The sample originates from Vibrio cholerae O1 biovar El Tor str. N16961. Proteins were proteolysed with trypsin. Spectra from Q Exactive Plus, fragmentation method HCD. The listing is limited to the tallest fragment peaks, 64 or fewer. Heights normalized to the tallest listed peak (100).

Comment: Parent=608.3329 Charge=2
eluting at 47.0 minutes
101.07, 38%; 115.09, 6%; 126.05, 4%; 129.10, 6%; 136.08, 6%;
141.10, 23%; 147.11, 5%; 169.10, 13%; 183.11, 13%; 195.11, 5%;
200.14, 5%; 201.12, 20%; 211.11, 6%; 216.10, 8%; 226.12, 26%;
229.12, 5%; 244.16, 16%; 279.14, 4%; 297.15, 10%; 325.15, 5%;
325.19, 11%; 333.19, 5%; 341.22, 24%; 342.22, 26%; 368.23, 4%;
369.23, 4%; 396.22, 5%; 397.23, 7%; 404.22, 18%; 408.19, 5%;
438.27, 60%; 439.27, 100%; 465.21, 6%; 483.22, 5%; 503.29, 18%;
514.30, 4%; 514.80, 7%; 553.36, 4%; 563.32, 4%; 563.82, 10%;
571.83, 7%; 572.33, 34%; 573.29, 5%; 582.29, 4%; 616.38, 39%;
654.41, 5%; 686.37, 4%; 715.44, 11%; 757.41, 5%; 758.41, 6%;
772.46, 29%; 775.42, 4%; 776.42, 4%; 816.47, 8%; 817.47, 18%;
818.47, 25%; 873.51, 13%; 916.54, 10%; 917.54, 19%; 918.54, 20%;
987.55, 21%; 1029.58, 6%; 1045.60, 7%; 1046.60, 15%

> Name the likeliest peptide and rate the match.
EVNTGVLVATGR - 0.90

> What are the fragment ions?
m/z 201.12: a2
m/z 211.11: b2-H2O
m/z 229.12: b2
m/z 325.15: b3-H2O
m/z 333.19: y3
m/z 404.22: y4
m/z 483.22: b5-H2O
m/z 503.29: y5
m/z 582.29: b6-H2O
m/z 616.38: y6
m/z 715.44: y7
m/z 772.46: y8
m/z 873.51: y9
m/z 987.55: y10

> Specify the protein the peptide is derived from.
Bifunctional protein GlmU (glmU, Q9KNH7), residues 164 to 175.